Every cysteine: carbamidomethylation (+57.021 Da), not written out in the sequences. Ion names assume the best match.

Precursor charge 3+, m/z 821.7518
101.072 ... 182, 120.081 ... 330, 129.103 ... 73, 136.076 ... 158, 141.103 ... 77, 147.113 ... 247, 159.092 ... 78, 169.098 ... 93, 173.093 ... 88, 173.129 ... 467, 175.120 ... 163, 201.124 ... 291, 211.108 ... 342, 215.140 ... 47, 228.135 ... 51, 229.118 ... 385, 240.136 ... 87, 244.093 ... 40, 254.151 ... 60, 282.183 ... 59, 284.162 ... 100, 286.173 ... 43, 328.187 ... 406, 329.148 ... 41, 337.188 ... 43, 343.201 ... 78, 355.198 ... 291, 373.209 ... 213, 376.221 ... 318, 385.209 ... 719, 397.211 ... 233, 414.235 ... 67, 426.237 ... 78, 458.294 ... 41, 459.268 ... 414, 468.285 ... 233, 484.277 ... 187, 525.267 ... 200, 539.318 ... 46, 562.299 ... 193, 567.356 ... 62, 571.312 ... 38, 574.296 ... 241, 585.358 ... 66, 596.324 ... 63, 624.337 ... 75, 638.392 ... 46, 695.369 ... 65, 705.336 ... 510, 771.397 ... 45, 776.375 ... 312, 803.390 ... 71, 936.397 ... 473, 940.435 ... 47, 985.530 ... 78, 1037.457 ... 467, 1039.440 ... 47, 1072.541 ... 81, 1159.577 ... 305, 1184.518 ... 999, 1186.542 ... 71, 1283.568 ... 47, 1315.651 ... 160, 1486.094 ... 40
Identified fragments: 175.12: y1 | 459.27: y4 | 574.30: y5 | 705.34: y6 | 776.38: y7 | 936.40: y8 | 1037.46: y9 | 1184.52: y10 | 1283.57: y11 | 201.12: b2 | 373.21: b4 | 585.36: b6 | 1072.54: y20-H2O(2+) | 284.16: b3-H2O | 355.20: b4-H2O | 468.29: b5-H2O | 567.36: b6-H2O | 638.39: b7-H2O | 173.13: a2 | 141.10: internal AP-CO | 169.10: internal AP | 173.09: internal TA | 228.14: internal QV | 229.12: internal LD | 240.14: internal APA | 244.09: internal DQ | 282.18: internal PAL | 397.21: internal PALD | 525.27: internal PALDQ | 624.34: internal PALDQV | 101.07: imm(Q) | 120.08: imm(F)
Proposed sequence: TVTAIVAPALDQVFTCAMDGNIR
Match confidence: very strong
Theoretical neutral mass: 2462.2298 Da; Precursor mass error: +1.5 ppm; Bond coverage: 12 of 22; Species: Trypanosoma brucei; Measured neutral mass: 2462.234 Da; Order not shown by the fragments: T1-V2, T3-A4, I5-V6, A7-Q12, G20-I22

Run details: The analysed material came from Trypanosoma brucei. Recorded for this sample: material: cells; time: bloodstream form. The protease here was trypsin. Data acquired on Q Exactive. Processing: isotope clusters collapsed and converted to charge 1; other peaks left as measured.